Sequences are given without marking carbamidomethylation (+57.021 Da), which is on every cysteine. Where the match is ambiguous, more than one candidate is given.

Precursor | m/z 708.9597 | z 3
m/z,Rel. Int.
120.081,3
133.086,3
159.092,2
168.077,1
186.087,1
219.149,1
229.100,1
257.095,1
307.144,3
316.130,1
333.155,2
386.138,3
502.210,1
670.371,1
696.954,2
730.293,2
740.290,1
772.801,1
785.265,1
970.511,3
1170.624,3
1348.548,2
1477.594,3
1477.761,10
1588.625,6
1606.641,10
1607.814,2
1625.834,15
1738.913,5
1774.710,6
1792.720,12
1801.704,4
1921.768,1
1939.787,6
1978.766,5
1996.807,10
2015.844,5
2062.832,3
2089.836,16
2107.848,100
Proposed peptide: QGFWEEFETLQQQECK with a calcium ion in place of two protons (+37.947 Da); the site is not settled (probable)
Protein match: Tyrosine-protein phosphatase non-receptor type 11 (PTPN11, Q06124)
Species: Homo sapiens
Peak assignments: 307.14 (y2), 1348.55 (y10), 1477.59 (y11), 1606.64 (y12), 1792.72 (y13), 1939.79 (y14), 1996.81 (y15), 186.09 (b2), 333.16 (b3), 1978.77 (b15), 730.29 (y11-H2O++), 1588.63 (y12-H2O), 1774.71 (y13-H2O), 1921.77 (y14-H2O), 168.08 (b2-H2O), 316.13 (b3-NH3), 502.21 (b4-NH3), 1801.70 (b14-NH3), 120.08 (imm. F), 159.09 (imm. W)

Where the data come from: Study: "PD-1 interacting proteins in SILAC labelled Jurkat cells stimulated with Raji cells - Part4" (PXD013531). This one is from Homo sapiens. Recorded for this sample: strain: Jurkat T cells with heavy-labelled Raji B cells; material: PD-1-OST affinity-purified complexes from cell lysate; extract: Strep-Tactin affinity purification. The protein sample was treated with trypsin for digestion. Acquisition was done on Orbitrap Fusion Lumos. Fragments with a clear isotope pattern were recalculated as singly charged ions.